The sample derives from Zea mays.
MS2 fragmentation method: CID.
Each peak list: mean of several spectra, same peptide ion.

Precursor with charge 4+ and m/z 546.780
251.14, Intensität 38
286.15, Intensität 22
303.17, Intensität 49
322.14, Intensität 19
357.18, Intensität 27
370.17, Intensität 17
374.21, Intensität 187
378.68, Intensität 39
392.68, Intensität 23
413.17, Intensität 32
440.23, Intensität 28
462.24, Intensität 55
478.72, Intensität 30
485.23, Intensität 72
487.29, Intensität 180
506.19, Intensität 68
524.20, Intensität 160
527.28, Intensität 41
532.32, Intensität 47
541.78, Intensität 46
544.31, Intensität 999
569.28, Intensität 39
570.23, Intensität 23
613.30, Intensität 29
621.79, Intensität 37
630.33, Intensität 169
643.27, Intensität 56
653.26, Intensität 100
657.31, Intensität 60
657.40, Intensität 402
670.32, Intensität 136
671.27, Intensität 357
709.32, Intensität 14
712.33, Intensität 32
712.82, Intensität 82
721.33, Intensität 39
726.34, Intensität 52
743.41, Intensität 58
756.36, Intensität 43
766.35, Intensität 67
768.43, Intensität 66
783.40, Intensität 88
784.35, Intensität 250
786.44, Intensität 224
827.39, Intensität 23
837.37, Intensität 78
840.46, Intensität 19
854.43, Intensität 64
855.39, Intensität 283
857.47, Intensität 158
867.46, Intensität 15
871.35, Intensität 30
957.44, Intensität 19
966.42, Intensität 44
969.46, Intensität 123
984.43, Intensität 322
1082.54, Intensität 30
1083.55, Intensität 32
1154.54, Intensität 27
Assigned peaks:
286.15,y2-NH3
303.17,y2
440.23,y3
462.24,b4
485.23,y8 2+
541.78,y9 2+
569.28,y4
613.30,b6-NH3
621.79,y10 2+
630.33,b6
657.31,y11 2+
670.32,y5
712.33,y12-H2O 2+
712.82,y12-NH3 2+
721.33,y12 2+
743.41,b7
783.40,y6
854.43,y7
969.46,y8
1082.54,y9
1083.55,y9 M+1
Best match: NPHLPAIQAC(+57.02)IDAITEHQR, 99%
Chemical formula: C93H150N30O29S; Monoisotopic mass: 2183.0906 Da; Residues whose order the peaks leave open: N1-L4, P5-A6, Q18-R19